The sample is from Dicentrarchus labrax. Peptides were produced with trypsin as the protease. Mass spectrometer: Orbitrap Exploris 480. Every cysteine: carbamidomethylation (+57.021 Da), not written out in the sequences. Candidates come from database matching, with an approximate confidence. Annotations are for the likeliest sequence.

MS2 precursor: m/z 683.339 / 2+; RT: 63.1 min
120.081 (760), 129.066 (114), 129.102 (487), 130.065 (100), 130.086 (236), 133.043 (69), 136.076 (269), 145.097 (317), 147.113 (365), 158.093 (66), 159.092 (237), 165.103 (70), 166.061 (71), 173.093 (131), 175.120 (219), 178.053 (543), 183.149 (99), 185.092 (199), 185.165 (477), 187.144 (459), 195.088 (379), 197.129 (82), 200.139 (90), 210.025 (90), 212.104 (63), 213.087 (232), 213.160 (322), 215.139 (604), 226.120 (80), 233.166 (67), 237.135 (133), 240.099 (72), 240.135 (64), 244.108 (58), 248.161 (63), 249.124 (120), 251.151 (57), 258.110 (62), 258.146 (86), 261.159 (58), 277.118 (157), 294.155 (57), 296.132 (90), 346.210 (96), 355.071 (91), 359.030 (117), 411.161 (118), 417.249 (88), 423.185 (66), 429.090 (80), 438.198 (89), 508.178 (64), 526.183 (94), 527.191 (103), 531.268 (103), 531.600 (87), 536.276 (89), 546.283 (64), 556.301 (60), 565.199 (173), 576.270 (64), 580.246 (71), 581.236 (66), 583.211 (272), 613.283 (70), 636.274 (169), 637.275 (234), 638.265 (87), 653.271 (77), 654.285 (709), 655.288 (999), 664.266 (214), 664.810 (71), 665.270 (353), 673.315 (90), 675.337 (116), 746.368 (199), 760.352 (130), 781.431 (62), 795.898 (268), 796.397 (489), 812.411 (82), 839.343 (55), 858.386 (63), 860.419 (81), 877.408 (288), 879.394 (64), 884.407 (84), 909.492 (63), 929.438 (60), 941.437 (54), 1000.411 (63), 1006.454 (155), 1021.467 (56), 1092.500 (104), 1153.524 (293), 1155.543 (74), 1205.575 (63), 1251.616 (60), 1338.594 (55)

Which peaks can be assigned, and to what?
147.113 -> y1 +K, 346.210 -> y3 +AQ, 417.249 -> y4 +A, 546.283 -> y5 +E, 675.337 -> y6 +E, 746.368 -> y7 +A, 877.408 -> y8 +M, 1006.454 -> y9 +E, 1153.524 -> y10 +F, 213.160 -> b2 +VL, 129.102 -> y1-H2O, 130.086 -> y1-NH3, 258.146 -> y2-NH3, 185.165 -> a2, 120.081 -> imm. F

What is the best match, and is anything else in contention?
VLFEMAEEAAQK
P(correct): 0.99
Close rivals: none in contention